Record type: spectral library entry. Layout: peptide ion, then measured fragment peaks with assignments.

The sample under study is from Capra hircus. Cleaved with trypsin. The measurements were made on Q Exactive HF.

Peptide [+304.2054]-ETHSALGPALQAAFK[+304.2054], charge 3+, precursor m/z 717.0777
(101.071 120) <imm Q> / (110.071 524) <imm H> / (139.087 138) / (141.103 268) <internal PA-CO> / (145.101 266)
(147.108 178) / (155.081 221) <internal GP> / (159.105 105) / (163.112 110) / (165.118 92)
(169.098 208) <internal PA> / (171.120 119) / (171.208 108) / (175.119 174) / (201.183 342)
(203.184 236) / (205.191 129) / (219.192 300) / (221.195 311) / (223.203 159)
(226.119 191) <internal GPA> / (227.427 199) / (288.206 121) / (305.214 117) <tag ion> / (322.686 173)
(336.683 307) <b3++> / (357.194 103) / (366.203 260) / (371.192 234) <b4-H2O++> / (380.199 999) <b4++>
(392.719 105) / (401.723 202) / (404.279 172) / (405.997 96) / (406.712 533) <b5-H2O++>
(415.718 784) <b5++> / (434.253 305) <b1+> / (451.315 892) <y1+> / (458.262 201) / (472.259 188) <b6++>
(500.769 649) <b7++> / (535.302 359) <b2+> / (544.080 85) / (549.297 229) <b8++> / (558.899 95)
(580.352 166) / (584.813 573) <b9++> / (598.384 204) <y2+> / (604.353 107) / (669.423 256) <y3+>
(740.456 238) <y4+> / (759.391 99) <b4+> / (830.428 247) <b5+> / (868.522 119) <y5+> / (943.514 221) <b6+>
(1000.539 212) <b7+> / (1168.612 104) <b9+> / (1527.672 100) / (1640.992 115)
P(correct): 0.99